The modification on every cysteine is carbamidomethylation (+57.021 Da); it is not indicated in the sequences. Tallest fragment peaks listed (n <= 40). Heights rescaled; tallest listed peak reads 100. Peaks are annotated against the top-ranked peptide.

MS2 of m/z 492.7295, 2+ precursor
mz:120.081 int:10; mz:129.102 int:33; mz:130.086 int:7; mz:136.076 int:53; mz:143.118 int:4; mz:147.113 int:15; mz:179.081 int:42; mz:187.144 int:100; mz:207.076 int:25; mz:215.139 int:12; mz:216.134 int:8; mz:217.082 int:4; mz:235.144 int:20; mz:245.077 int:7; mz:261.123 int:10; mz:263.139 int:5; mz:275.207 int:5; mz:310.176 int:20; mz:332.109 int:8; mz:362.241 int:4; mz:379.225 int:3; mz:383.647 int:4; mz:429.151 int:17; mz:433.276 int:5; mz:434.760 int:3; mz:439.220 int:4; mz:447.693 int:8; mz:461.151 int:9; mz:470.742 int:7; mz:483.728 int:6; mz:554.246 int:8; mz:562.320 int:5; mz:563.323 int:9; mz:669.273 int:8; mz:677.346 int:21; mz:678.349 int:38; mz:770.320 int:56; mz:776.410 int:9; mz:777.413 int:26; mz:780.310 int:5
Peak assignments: 147.113: y1 +K; 310.176: y2 +Y; 439.220: y3 +E; 554.246: y4 +D; 669.273: y5 +D; 770.320: y6 +T; 215.139: b2 +TL; 129.102: y1-H2O; 130.086: y1-NH3; 187.144: a2; 483.728: parent-H2O^2+; 217.082: int TD; 245.077: int DE; 332.109: int TDD; 461.151: int TDDE; 136.076: imm(Y)
Ranking:
#1 TLTDDEYK, 99%
Modified residues: none
Chemical formula: C42H65N9O18
Error: -0.3 ppm
Share of listed intensity explained: 54%
Backbone bonds with an ion: 6 of 7
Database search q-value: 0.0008
Stretches of unproven order: T1-L2

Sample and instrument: This sample is of Trichoplusia ni origin. Conditions of this sample: strain: High Five cells; material: purified recombinant human UBR4/KCMF1/CALM1 complex with copurified insect proteins; extract: HisTrap affinity and size-exclusion purification. The digesting enzyme was trypsin. Setup: Orbitrap Exploris 480, HCD.